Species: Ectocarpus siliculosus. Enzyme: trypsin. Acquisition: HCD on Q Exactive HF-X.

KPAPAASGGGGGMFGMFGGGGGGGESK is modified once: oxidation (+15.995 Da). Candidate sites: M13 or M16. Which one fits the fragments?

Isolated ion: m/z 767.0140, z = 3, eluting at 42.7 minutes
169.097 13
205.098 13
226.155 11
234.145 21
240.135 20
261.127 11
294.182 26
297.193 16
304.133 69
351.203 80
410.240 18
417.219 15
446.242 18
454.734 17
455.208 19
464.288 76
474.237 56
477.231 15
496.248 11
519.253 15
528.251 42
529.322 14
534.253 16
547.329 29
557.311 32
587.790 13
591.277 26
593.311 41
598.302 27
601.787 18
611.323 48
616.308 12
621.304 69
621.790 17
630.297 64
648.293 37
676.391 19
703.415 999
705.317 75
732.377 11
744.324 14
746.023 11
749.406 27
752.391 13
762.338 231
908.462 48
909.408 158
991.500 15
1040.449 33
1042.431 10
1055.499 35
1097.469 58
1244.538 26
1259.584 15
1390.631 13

ion(s): b13(2+) at 528.251, b15(2+) at 630.297 and y13 at 1097.469 | fits: M13 | does not fit: M16. The modification lies on M13, hence KPAPAASGGGGGM[Oxidation]FGMFGGGGGGGESK.

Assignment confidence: confident
Peaks accounted for:
y2 234.145
y5 477.231
y6 534.253
y7 591.277
y8 648.293
y9 705.317
y10 762.338
y11 909.408
y11(2+) 455.208
y12 1040.449
y13 1097.469
y14 1244.538
b2 226.155
b3 297.193
b12 908.462
b12(2+) 454.734
b13 1055.499
b13(2+) 528.251
b14(2+) 601.787
b15 1259.584
b15(2+) 630.297
b16 1390.631
y10-H2O 744.324
b11-H2O(2+) 417.219
b13-CH4SO 991.500
internal APA 240.135